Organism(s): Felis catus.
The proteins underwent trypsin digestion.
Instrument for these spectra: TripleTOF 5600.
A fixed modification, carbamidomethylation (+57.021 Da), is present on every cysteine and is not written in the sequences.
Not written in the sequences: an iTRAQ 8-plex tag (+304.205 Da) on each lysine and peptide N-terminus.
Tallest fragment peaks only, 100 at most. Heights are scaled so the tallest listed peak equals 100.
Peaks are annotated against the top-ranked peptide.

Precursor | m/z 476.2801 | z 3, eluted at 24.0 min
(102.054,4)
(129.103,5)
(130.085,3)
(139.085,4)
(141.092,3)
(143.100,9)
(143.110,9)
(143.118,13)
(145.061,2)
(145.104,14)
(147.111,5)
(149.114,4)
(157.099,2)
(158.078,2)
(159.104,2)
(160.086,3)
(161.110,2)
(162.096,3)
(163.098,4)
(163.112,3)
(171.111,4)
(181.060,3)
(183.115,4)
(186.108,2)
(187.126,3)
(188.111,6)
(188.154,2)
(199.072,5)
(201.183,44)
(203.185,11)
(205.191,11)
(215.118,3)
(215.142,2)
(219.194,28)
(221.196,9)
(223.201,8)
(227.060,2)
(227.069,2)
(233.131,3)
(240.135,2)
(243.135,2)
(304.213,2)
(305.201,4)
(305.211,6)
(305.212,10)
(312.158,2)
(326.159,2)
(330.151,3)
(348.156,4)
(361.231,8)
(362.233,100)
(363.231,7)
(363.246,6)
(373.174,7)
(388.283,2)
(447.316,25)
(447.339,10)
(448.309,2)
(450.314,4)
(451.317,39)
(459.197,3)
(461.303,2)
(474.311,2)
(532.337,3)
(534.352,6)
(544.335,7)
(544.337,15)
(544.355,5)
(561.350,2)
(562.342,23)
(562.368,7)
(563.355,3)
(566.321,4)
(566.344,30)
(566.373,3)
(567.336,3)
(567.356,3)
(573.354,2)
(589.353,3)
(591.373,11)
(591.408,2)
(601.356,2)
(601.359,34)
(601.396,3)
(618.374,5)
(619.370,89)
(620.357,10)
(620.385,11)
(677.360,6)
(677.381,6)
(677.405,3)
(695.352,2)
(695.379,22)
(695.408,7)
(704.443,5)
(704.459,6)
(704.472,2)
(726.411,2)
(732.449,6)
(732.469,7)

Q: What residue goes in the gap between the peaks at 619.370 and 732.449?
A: The two peaks differ by 113.079; this matches leucine or isoleucine (L/I), residue mass 113.084.

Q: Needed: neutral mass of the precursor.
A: That works out to 1425.818 Da: (m/z − 1.00728) × 3.

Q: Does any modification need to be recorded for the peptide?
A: No.

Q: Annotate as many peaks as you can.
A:
451.32: y1 +K
566.34: y2 +D
695.38: y3 +E
362.23: b1 +G
562.34: b3 +IS
619.37: b4 +G
732.45: b5 +I
677.38: y3-H2O
544.34: b3-H2O
601.36: b4-H2O
447.32: a2
534.35: a3
591.37: a4
704.46: a5
143.12: int GI-CO
145.06: int SG
171.11: int GI
243.14: int IE
102.05: immonium E
305.21: cleaved tag

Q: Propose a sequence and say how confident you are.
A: GISGIEDK (0.99)

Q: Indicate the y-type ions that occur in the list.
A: y1, y2 and y3.

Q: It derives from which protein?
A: Transketolase (TKT, A0ABI7YVR3), residues 310 to 317.

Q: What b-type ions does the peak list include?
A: b1, b3, b4 and b5.

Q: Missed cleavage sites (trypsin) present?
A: Missed cleavages: none.